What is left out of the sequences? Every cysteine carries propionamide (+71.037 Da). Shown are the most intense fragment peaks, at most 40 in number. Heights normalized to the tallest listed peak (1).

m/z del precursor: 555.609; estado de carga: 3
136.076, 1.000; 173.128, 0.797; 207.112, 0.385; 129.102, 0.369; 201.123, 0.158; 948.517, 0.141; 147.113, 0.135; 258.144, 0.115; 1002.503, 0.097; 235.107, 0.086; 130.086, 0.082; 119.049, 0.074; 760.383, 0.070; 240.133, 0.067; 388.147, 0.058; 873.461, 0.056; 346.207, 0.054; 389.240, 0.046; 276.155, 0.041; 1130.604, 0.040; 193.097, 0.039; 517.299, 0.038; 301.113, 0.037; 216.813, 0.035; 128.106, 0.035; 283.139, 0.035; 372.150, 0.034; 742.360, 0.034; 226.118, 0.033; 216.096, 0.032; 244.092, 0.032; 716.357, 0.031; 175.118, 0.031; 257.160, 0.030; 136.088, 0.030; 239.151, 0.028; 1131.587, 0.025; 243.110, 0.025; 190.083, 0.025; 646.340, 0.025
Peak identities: 147.113 y1 +K | 276.155 y2 +E | 389.240 y3 +L | 517.299 y4 +Q | 646.340 y5 +E | 760.383 y6 +N | 873.461 y7 +I | 1002.503 y8 +E | 1130.604 y9 +K | 235.107 b2 +YA | 129.102 y1-H2O | 130.086 y1-NH3 | 258.144 y2-H2O | 207.112 a2 | 216.096 int NE-CO | 244.092 int NE | 257.160 int QK | 301.113 int DGQ | 372.150 int NEQ | 136.076 immonium Y
Top hit: YADGQKEINEQLEK (99%)
Modifications: none; Formula: C71H113N19O27; Theoretical neutral mass: 1663.8053 Da; Explained intensity: 61%; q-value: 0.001; Protein match: Ribosomal protein L3 (PANT1444_LOCUS20510, A0A7S0NGC1); Residues: 137-150; Precursor neutral mass: 1663.805 Da

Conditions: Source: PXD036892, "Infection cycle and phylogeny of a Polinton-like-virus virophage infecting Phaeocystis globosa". Sample conditions: method: Q Exactive HF. Digestion of the proteins employed trypsin. The fragments were produced by HCD.